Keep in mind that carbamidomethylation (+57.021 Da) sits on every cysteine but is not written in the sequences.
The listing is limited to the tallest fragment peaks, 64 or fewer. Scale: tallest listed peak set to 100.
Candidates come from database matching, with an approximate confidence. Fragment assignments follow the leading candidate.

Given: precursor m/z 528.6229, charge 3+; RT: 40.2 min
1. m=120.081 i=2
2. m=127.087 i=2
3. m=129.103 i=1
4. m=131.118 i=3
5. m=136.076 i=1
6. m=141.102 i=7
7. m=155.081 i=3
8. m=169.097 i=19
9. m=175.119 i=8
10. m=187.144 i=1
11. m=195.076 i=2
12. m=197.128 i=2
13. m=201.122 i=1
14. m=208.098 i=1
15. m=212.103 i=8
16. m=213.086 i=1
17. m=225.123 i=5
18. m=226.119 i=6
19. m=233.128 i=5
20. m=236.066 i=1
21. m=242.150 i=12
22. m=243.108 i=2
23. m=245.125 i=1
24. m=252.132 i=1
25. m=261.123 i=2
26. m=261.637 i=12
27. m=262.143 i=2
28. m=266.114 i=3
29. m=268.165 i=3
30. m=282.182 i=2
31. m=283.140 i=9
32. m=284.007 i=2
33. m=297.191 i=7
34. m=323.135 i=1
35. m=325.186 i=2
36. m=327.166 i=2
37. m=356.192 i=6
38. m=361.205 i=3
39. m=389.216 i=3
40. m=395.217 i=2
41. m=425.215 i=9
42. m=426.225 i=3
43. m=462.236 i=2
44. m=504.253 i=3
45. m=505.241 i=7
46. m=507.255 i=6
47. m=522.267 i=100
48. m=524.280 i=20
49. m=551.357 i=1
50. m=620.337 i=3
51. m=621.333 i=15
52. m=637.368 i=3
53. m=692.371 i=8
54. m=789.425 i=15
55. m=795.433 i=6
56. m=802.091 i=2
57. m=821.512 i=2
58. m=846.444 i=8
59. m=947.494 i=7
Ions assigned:
* 127.087 = internal GP-CO
* 136.076 = immonium Y
* 141.102 = internal PA-CO
* 155.081 = internal GP
* 169.097 = internal PA
* 175.119 = y1
* 197.128 = internal VP
* 212.103 = internal NP
* 225.123 = b2-NH3
* 226.119 = internal GPA
* 233.128 = internal PY-CO
* 242.150 = b2
* 243.108 = internal QN
* 245.125 = y2-NH3
* 261.123 = internal PY
* 261.637 = y4^2
* 268.165 = internal PAV
* 282.182 = internal PAI
* 283.140 = internal NPA
* 325.186 = internal GPAV
* 327.166 = internal TGPA
* 356.192 = b3
* 395.217 = y7^2
* 425.215 = y3
* 504.253 = y4-H2O
* 505.241 = y4-NH3
* 507.255 = b5-NH3
* 522.267 = y4
* 524.280 = b5
* 620.337 = b6-NH3
* 621.333 = y5
* 637.368 = b6
* 692.371 = y6
* 789.425 = y7
* 795.433 = b8
* 846.444 = y8
* 947.494 = y9
Possible sequences:
#1 LQNPAITGPAVPYSR (near certain, 99%)
Modified residues: none
Bond coverage: 11 of 14
Protein's organism: Homo sapiens
Stretches of unproven order: L1-Q2, P4-A5, Y13-S14

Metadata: Species: Homo sapiens. Proteolysis: trypsin. Fragmentation: HCD.